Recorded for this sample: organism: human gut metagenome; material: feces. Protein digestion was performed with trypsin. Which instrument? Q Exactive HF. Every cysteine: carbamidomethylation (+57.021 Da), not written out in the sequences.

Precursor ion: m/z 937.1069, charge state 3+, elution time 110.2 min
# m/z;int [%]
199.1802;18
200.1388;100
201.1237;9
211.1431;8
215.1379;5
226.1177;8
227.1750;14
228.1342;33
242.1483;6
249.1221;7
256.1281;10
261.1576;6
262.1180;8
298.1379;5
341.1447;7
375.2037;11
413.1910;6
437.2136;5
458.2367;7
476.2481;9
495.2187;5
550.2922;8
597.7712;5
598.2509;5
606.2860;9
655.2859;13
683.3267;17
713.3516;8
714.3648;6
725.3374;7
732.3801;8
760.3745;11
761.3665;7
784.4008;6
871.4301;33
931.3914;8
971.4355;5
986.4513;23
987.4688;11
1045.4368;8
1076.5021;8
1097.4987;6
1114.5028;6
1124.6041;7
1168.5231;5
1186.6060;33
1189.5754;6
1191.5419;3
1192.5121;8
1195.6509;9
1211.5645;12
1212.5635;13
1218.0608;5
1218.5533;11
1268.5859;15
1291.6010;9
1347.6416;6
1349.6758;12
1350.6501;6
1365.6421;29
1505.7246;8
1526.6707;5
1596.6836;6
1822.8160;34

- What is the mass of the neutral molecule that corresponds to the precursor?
  2808.299 Da, which is the difference m/z − 1.00728 multiplied by 3.

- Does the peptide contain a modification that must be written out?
  None.

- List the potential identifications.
  NIFTVQFHPEACPGPQDSAYLFDR - 99%

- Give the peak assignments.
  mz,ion
437.2136,y3
550.2922,y4
713.3516,y5
784.4008,y6
871.4301,y7
986.4513,y8
1114.5028,y9
1211.5645,y10
606.2860,y10(2+)
1268.5859,y11
1365.6421,y12
683.3267,y12(2+)
1596.6836,y14
1822.8160,y16
1218.0608,y21(2+)
1291.6010,y22(2+)
228.1342,b2
375.2037,b3
476.2481,b4
1097.4987,y9-17
597.7712,y10-17(2+)
1347.6416,y12-18
971.4355,y17-18(2+)
1045.4368,y18-17(2+)
458.2367,b4-18
200.1388,a2
201.1237,internal-TV
226.1177,internal-PQ
249.1221,internal-FT
261.1576,internal-IF
298.1379,internal-PEA
341.1447,internal-PQD
413.1910,internal-QFH
495.2187,internal-PGPQD
1212.5635,y10+i
1218.5533,y21(2+)+i

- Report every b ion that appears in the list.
  b2, b3 and b4.

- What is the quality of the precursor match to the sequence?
  Error +0.8 ppm vs. calculated m/z 937.1061.

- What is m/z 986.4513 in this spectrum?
  m/z 986.4513 is labelled y8, which refers to the last 8 residues (DSAYLFDR), charge 1+.